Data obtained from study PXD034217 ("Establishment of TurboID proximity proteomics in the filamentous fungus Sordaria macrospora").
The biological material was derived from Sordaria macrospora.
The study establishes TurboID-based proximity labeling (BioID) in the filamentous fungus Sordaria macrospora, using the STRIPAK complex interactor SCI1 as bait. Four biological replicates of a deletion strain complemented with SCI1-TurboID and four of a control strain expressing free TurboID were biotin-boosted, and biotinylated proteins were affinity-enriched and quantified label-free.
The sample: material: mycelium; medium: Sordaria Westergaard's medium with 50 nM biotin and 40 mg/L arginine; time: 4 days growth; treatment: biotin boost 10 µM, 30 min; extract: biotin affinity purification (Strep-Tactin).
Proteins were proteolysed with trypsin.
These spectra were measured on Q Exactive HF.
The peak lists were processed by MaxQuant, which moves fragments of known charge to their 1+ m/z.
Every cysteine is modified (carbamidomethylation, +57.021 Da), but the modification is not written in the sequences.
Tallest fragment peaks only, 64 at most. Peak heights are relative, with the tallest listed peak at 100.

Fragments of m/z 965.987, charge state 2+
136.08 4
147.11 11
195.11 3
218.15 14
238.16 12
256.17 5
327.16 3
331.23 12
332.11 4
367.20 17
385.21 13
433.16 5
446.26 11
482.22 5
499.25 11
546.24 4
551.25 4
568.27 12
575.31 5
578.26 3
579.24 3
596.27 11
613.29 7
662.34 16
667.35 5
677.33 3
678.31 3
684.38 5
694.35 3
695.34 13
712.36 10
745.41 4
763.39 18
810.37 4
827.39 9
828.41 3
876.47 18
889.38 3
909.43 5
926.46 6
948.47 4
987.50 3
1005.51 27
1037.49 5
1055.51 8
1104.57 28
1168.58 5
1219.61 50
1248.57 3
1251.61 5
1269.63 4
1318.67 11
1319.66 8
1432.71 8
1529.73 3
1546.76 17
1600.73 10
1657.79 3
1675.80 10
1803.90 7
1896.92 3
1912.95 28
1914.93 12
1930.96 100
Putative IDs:
1) [Formyl]-VKENNVDVELTSEDLAK, probability 0.80
Peak identities:
  1930.96 precursor
  1219.61 y11
  1104.57 y10
  1005.51 y9
  876.47 y8
  763.39 y7
  367.20 b3-H2O
  1546.76 y14
  662.34 y6
  218.15 y2
  385.21 b3
  695.34 b6-NH3
  331.23 y3
  238.16 b2-H2O
  499.25 b4
  596.27 b5-NH3
  446.26 y4
  1318.67 y12
  147.11 y1
  1600.73 b14
  1675.80 y15
  712.36 b6
  827.39 b7
  1432.71 y13
  1055.51 b9
  1803.90 y16
  613.29 b5
  926.46 b8
  909.43 b8-NH3
  1251.61 b11-H2O
  1168.58 b10
  433.16 TSED internal
  1037.49 b9-H2O
  482.22 b4-NH3
  256.17 b2
  575.31 y5
  1269.63 b11
  810.37 b7-NH3
  332.11 SED internal
  694.35 b6-H2O
  987.50 y9-H2O
  1529.73 y14-NH3
  1657.79 y15-H2O